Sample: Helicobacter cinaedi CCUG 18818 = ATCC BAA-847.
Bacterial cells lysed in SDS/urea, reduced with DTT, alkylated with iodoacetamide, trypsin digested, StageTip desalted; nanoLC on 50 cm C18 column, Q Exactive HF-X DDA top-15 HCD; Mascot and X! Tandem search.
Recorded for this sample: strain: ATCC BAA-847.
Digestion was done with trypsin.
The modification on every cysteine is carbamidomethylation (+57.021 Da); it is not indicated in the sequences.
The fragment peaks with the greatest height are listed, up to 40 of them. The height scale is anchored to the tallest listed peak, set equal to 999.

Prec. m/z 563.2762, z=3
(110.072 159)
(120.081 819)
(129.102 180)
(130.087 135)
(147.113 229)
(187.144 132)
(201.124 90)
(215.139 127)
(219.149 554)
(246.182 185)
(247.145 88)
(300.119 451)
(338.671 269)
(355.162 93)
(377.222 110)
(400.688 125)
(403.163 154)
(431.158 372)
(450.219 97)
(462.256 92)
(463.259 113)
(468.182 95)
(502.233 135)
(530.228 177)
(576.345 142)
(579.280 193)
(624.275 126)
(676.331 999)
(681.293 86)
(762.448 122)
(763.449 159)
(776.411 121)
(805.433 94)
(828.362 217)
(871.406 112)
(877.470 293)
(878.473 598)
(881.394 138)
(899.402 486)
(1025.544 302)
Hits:
* TGGN(deam)HGVGFAIPSDMVK | 90%
Matched intensity: 60% | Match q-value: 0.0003 | From protein: Serine protease Do (htrA, A0AAI8QHA8) | Neutral mass: 1686.807 Da
Matched peaks: 110.072 imm H; 120.081 imm F; 129.102 y1-H2O; 130.087 y1-NH3; 147.113 y1; 246.182 y2; 300.119 internal PSD; 338.671 y6 2+; 377.222 y3; 431.158 internal PSDM; 468.182 b5; 530.228 internal PSDMV; 579.280 y5; 624.275 b7; 676.331 y6; 681.293 b8; 828.362 b9; 871.406 a10; 881.394 b10-H2O; 899.402 b10